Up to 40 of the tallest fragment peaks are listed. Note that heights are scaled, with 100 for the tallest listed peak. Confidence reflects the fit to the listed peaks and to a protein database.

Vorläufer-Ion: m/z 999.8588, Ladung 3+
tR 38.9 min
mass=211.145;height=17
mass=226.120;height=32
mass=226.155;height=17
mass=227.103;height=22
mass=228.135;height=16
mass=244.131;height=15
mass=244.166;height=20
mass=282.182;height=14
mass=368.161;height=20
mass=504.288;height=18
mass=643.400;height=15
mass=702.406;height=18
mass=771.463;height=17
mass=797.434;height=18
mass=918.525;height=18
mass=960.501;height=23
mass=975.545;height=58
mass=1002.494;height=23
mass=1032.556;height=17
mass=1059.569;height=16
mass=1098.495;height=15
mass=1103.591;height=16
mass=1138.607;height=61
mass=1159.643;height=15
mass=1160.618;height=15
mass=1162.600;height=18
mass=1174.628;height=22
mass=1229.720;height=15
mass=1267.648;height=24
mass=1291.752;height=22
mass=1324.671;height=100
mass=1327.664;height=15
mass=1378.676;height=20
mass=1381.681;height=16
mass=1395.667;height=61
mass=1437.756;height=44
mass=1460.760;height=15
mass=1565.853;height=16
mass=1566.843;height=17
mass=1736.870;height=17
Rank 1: [Carbamidomethyl]-KLVQQNC[Carbamidomethyl]ELFDKLGEYGFQNALAVR
Match confidence: outside chance, 30%
Observed mass: 2996.555 Da
Fragment ions:
1324.671 y_12
1138.607 y_10
975.545 y_9
1437.756 y_13
1267.648 y_11
368.161 int YGF
504.288 int LFDK
918.525 y_8
771.463 y_7
1565.853 y_14
643.400 y_6
282.182 b_2-NH3

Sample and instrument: The study's record names Rattus norvegicus and Cavia porcellus. Experimental condition: run type: fraction series; material: cochlea (whole tissue); health: healthy; extract: SDS-PAGE in-gel trypsin digest; fraction: gel slice 4. Proteins were subjected to digestion with trypsin. Instrument: Q Exactive, HCD.